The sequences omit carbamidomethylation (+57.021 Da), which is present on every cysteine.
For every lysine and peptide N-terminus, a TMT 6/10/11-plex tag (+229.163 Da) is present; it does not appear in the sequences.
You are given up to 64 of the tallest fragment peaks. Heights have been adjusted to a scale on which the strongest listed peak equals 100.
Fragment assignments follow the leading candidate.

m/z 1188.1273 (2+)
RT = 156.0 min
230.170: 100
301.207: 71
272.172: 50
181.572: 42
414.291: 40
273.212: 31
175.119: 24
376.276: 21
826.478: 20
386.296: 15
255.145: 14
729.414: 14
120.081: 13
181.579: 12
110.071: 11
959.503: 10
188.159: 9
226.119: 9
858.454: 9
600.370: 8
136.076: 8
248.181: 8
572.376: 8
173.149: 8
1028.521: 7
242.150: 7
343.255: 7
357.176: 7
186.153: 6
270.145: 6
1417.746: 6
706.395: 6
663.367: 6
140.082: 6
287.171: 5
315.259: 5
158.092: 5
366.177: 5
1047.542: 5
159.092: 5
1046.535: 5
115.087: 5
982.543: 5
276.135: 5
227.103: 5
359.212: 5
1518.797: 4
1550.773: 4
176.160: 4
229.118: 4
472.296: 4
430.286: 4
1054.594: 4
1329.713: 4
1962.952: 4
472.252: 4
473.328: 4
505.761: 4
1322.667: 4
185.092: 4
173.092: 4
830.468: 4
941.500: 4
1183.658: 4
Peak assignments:
* 230.170 = whole tag
* 301.207 = b1
* 272.172 = y2
* 414.291 = b2
* 273.212 = a1
* 175.119 = y1
* 826.478 = y7
* 386.296 = a2
* 255.145 = y2-NH3
* 729.414 = b4
* 120.081 = immonium F
* 959.503 = b6
* 858.454 = b5
* 600.370 = b3
* 572.376 = a3
* 1028.521 = b7-H2O
* 242.150 = internal-QL
* 357.176 = internal-QLD
* 158.092 = y1-NH3
* 1047.542 = b7 iso1
* 159.092 = immonium W
* 1046.535 = b7
* 276.135 = internal-FQ
* 227.103 = internal-EP
* 229.118 = internal-LD
* 1054.594 = y9
* 1329.713 = y11
* 472.252 = y4
* 941.500 = y8
Candidate: ALWEETSFQLDLLQAEPR
Probability correct: 99%
Other possibilities: none close
Chemical formula: C105[13C]4H168N25[15N]O33 | Theoretical neutral mass: 2374.2372 Da | Error: +1.2 ppm | Cleavages seen: 13 of 17 | Protein match: Phosphoribosylformylglycinamidine synthase (Pfas, Q5SUR0) | Protein's organism: Mus musculus | Residues whose order the peaks leave open: F8-Q9, L12-Q14, A15-E16

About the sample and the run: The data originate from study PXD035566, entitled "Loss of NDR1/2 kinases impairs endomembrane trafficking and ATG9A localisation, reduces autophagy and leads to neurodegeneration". Sample source (organism): Mus musculus. Recorded for this sample: strain: C57BL/6J background; material: hippocampus; time: postnatal day 20; extract: total proteome (phospho-enrichment flow-through), high-pH reversed-phase fraction; tmt mix: 5 control and 5 Ndr1/2 double knockout hippocampi; fraction: high-pH fraction 4. Protein digestion was performed with trypsin. Note that the data were acquired on Orbitrap Eclipse with HCD fragmentation.